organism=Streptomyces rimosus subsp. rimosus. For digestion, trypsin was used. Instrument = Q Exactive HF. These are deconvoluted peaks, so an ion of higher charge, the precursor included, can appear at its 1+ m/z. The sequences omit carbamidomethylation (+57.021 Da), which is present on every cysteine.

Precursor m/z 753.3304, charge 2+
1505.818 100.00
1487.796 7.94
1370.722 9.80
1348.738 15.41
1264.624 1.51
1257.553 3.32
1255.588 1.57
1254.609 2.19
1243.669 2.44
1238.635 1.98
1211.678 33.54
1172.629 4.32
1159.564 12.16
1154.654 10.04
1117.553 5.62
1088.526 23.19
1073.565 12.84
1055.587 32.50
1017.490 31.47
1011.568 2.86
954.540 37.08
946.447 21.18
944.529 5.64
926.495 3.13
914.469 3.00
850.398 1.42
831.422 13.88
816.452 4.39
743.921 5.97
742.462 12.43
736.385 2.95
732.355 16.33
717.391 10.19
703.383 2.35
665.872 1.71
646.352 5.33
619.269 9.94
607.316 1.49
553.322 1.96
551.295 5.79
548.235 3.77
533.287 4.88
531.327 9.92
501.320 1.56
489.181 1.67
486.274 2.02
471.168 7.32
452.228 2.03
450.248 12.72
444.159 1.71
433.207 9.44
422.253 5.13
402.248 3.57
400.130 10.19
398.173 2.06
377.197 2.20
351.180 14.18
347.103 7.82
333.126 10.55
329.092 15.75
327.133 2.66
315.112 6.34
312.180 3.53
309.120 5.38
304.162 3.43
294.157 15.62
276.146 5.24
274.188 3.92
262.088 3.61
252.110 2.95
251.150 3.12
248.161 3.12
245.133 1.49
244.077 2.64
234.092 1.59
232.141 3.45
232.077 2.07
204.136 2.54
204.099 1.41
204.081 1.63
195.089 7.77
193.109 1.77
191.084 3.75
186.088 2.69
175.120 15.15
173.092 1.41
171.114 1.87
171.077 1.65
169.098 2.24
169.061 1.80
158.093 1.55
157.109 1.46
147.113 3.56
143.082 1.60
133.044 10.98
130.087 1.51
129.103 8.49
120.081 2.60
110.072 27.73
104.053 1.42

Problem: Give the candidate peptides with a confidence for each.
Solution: EGCAAADVIADEER
Certainty: 0.99

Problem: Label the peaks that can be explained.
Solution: 175.12 [y1+]; 304.16 [y2+]; 433.21 [y3+]; 548.24 [y4+]; 619.27 [y5+]; 732.36 [y6+]; 831.42 [y7+]; 946.45 [y8+]; 1017.49 [y9+]; 1088.53 [y10+]; 1159.56 [y11+]; 347.10 [b3+]; 489.18 [b5+]; 157.11 [y1-H2O+]; 158.09 [y1-NH3+]; 169.06 [b2-H2O+]; 329.09 [b3-H2O+]; 400.13 [b4-H2O+]; 471.17 [b5-H2O+]; 133.04 [immonium C(cam)]

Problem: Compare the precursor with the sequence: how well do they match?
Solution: m/z (calc) = 753.3305; error = -0.1 ppm.